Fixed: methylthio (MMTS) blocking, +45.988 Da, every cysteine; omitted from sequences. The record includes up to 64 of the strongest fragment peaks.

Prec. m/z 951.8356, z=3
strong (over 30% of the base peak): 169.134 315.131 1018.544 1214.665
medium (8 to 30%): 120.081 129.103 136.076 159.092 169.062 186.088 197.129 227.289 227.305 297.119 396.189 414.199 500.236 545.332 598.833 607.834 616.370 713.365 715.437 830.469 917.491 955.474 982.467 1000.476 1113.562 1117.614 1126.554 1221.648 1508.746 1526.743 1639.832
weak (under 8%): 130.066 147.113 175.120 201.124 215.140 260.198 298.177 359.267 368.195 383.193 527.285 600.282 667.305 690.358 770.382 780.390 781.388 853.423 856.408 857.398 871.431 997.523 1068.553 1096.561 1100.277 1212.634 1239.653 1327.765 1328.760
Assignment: EGQVIGYLHQ[+0.9840]LGTELPVTSDVAGEVLK (0.95)
Mods: deamidation on Q10; Molecular formula: C127H205N31O43; Intensity explained: 71%; Bond coverage: 18 of 26; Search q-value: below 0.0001; Measured neutral mass: 2852.485 Da
Identified fragments: y1 (147.113), y2 (260.198), y3 (359.267), y5 (545.332), y6 (616.370), y7 (715.437), y8 (830.469), y9 (917.491), y10 (1018.544), y11 (1117.614), y12 (1214.665), y12++ (607.834), y13 (1327.765), b3 (315.131), b4 (414.199), b5 (527.285), b9 (997.523), b10 (1126.554), b11 (1239.653), b14 (1526.743), b15 (1639.832), y1-H2O (129.103), y12-H2O++ (598.833), b2-H2O (169.062), b3-H2O (297.119), b4-H2O (396.189), b13-H2O++ (690.358), b14-H2O (1508.746), internal-PV-CO (169.134), internal-GQ (186.088), internal-PV (197.129), internal-VT (201.124), internal-PVT (298.177), internal-PVTSD (500.236), Y immonium (136.076), y13 M+1 (1328.760)

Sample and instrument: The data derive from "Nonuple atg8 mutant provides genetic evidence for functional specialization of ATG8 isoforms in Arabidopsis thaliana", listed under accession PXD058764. The sample was sourced from Arabidopsis thaliana. Proteins were proteolysed with trypsin. Acquisition: HCD on Orbitrap Exploris 480.